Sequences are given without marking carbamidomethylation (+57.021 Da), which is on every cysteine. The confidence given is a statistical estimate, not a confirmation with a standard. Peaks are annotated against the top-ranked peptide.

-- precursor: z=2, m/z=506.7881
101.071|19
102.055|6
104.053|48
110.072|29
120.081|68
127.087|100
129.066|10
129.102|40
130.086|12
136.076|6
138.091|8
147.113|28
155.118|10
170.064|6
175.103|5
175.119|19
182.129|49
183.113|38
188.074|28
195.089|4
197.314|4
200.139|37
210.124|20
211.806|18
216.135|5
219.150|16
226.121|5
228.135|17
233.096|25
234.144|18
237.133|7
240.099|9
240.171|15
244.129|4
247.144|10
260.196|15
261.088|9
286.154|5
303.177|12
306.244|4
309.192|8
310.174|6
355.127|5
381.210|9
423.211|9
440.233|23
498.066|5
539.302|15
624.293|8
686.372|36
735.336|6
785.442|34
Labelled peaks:
ion	m/z
y1	175.12
y3	303.18
y4	440.23
y5	539.30
y6	686.37
y7	785.44
b2	228.14
y3-NH3	286.15
y4-NH3	423.21
b2-H2O	210.12
b3-H2O	309.19
b3-NH3	310.17
a1	101.07
a2	200.14
imm. H	110.07
imm. F	120.08
Best hit: QVVFVHGAR
How sure: 0.99
Mods: none; Monoisotopic mass: 1011.5614 Da; Precursor mass error: +0.2 ppm; Backbone bonds with an ion: 6 of 8; Protein's organism: Cupriavidus necator; Neutral mass: 1011.562 Da

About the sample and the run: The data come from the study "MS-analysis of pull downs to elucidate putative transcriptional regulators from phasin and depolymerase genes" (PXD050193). Taxon: Cupriavidus necator H16. Conditions of this sample: strain: Re2058/pCB113 (derived from H16); material: promoter pull-down eluate from crude protein extract; medium: mineral salts medium with canola oil and urea; treatment: promoter DNA pull-down. Digestion enzyme: trypsin. The experiment used Q Exactive HF as its mass spectrometer. The peak lists were processed by MaxQuant, which moves fragments of known charge to their 1+ m/z.